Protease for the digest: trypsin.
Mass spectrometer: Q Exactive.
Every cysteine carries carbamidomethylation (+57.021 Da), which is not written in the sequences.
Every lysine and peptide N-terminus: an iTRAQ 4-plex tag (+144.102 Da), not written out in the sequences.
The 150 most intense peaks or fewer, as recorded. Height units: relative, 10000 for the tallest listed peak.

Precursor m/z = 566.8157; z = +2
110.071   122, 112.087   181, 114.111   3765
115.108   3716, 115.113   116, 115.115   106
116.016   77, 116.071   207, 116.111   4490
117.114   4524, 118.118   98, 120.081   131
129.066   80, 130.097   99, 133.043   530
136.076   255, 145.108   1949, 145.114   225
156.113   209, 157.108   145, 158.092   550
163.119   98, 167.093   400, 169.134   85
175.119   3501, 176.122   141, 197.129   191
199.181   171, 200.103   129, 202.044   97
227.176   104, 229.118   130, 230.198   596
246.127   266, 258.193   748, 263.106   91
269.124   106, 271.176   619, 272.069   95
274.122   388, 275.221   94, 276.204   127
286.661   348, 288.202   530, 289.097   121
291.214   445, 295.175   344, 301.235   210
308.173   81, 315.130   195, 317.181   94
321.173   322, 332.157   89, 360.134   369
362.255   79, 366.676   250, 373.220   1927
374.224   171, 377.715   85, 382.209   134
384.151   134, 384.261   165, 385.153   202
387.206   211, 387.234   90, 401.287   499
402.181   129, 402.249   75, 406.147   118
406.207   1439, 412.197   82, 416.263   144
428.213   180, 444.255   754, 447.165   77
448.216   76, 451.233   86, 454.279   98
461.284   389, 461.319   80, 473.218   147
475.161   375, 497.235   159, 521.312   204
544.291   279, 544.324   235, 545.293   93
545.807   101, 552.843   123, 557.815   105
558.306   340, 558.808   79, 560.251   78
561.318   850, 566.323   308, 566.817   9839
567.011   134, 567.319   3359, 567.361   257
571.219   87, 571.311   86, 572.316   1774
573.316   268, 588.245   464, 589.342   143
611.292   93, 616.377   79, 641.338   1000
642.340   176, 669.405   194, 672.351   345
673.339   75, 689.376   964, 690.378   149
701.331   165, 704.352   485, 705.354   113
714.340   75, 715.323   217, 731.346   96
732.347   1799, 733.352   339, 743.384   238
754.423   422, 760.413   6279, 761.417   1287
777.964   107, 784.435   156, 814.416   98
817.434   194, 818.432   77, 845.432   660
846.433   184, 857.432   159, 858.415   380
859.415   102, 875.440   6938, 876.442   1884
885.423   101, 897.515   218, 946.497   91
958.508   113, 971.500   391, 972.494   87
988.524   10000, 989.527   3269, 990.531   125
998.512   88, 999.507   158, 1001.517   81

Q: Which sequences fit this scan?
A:
1) LDAQCLLR: 99%

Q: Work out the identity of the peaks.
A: y1 +R = 175.119; y2 +L = 288.202; y3 +L = 401.287; y4 +C = 561.318; y5 +Q = 689.376; y6 +A = 760.413; y7 +D = 875.440; b1 +L = 258.193; b2 +D = 373.220; b3 +A = 444.255; b4 +Q = 572.316; b5 +C = 732.347; b6 +L = 845.432; b7 +L = 958.508; y1-H2O = 157.108; y1-NH3 = 158.092; y2-NH3 = 271.176; y3-NH3 = 384.261; y4-NH3 = 544.291; y5-NH3 = 672.351; y6-NH3 = 743.384; y7-H2O = 857.432; y7-NH3 = 858.415; b5-H2O = 714.340; b5-NH3 = 715.323; a1 = 230.198; a3 = 416.263; a4 = 544.324; a5 = 704.352; a6 = 817.434; parent-H2O++ = 557.815; parent-NH3++ = 558.306; parent++ = 566.817; int(LL-CO) = 199.181; int(AQ) = 200.103; int(LL) = 227.176; int(CL-CO) = 246.127; int(CL) = 274.122; int(QC) = 289.097; int(DAQ) = 315.130; int(AQC) = 360.134; int(CLL) = 387.206; int(QCL) = 402.181; int(AQCL) = 473.218; int(DAQC) = 475.161; imm. R-NH3 = 112.087; imm. C(cam) = 133.043; whole tag = 145.108; tag reporter = 114.111; tag reporter = 115.108; tag reporter = 115.113; tag reporter = 115.115; tag reporter = 116.111; tag reporter = 117.114; tag reporter isotope = 118.118; y1 isotope = 176.122; b2 isotope = 374.224; y4-NH3 isotope = 545.293; parent-NH3++ isotope = 558.808; parent++ isotope = 567.319; b4 isotope = 573.316; y5 isotope = 690.378; a5 isotope = 705.354; b5 isotope = 733.352; y6 isotope = 761.417; a6 isotope = 818.432; b6 isotope = 846.433; y7-NH3 isotope = 859.415; y7 isotope = 876.442

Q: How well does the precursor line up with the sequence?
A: The m/z calculates to 566.8169, so the error is -2.1 ppm.